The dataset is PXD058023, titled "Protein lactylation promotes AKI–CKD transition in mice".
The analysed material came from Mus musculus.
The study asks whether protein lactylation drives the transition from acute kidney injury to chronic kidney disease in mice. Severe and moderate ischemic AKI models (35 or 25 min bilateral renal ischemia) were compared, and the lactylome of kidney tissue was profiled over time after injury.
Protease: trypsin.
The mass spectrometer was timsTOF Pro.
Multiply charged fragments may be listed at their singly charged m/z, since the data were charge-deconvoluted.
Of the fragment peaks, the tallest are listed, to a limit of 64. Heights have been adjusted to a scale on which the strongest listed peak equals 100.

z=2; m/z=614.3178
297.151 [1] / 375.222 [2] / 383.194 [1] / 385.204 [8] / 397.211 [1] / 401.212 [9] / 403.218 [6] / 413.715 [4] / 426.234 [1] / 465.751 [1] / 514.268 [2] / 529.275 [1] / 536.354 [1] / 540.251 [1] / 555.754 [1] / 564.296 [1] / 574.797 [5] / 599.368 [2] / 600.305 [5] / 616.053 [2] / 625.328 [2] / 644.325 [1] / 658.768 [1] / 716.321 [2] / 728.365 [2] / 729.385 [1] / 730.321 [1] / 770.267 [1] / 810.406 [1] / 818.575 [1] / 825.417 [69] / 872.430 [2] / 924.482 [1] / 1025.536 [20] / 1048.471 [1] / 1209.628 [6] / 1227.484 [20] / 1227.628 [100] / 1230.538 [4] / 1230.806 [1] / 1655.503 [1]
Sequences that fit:
#1 TTK[Lactyl]PQAQPER | 0.90
Chemical formula: C51H86N16O19
Share of listed intensity explained: 76%
Protein: Ferrochelatase, mitochondrial (Fech, P22315)
Location: 54-63
Protein's organism: Mus musculus
Order not fixed by the main ion series: E9-R10
Fragment matches:
y3 +PER: 401.212
y4 +Q: 529.275
y5 +A: 600.305
y6 +Q: 728.365
y7 +P: 825.417
y8 +K[Lactyl]: 1025.536
b3 +TTK[Lactyl]: 403.218
b8: 924.482
b3-H2O: 385.204
b7-NH3: 810.406
a3: 375.222
precursor: 1227.628
int(K[Lactyl]PQ): 426.234